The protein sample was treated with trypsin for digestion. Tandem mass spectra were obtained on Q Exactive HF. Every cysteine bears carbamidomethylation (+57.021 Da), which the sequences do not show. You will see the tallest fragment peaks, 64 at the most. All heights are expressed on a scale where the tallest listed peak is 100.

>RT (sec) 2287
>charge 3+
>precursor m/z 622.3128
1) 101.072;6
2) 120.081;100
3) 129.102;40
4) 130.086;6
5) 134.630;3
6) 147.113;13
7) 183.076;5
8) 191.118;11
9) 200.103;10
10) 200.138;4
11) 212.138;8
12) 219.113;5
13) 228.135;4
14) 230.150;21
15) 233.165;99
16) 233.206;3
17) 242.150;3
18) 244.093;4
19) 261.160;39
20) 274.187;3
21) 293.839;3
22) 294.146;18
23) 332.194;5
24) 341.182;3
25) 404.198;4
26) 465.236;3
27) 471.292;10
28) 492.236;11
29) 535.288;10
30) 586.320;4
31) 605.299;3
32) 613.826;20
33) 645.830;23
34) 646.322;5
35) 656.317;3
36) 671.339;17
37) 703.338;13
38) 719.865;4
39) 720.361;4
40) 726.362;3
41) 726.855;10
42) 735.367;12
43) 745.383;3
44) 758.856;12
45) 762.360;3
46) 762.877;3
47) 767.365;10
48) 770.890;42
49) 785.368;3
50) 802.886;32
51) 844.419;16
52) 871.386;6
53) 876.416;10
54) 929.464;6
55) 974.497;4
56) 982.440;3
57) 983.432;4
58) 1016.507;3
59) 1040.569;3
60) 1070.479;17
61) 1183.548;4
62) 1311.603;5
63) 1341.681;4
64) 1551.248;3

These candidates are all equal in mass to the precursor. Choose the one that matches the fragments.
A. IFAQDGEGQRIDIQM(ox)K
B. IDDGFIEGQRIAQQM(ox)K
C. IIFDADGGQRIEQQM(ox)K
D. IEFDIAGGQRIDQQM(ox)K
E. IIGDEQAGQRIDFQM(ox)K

Answer: A
Matched b and y ion counts: 10 for A, 3 for B, 3 for C, 3 for D and 5 for E.

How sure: 0.99
Matched peaks:
| m/z | ion |
|---|---|
| 147.113 | y1 |
| 294.146 | y2 |
| 535.288 | y4 |
| 645.830 | y11^2 |
| 703.338 | y12^2 |
| 767.365 | y13^2 |
| 802.886 | y14^2 |
| 876.416 | y15^2 |
| 261.160 | b2 |
| 332.194 | b3 |
| 129.102 | y1-H2O |
| 130.086 | y1-NH3 |
| 230.150 | y2-CH4SO |
| 471.292 | y4-CH4SO |
| 586.320 | y5-CH4SO |
| 745.383 | y6-H2O |
| 613.826 | y11-CH4SO^2 |
| 671.339 | y12-CH4SO^2 |
| 735.367 | y13-CH4SO^2 |
| 758.856 | y13-NH3^2 |
| 770.890 | y14-CH4SO^2 |
| 844.419 | y15-CH4SO^2 |
| 233.165 | a2 |
| 191.118 | internal FA-CO |
| 200.103 | internal AQ |
| 219.113 | internal FA |
| 242.150 | internal IQ |
| 244.093 | internal QD |
| 101.072 | imm. Q |
| 120.081 | imm. F |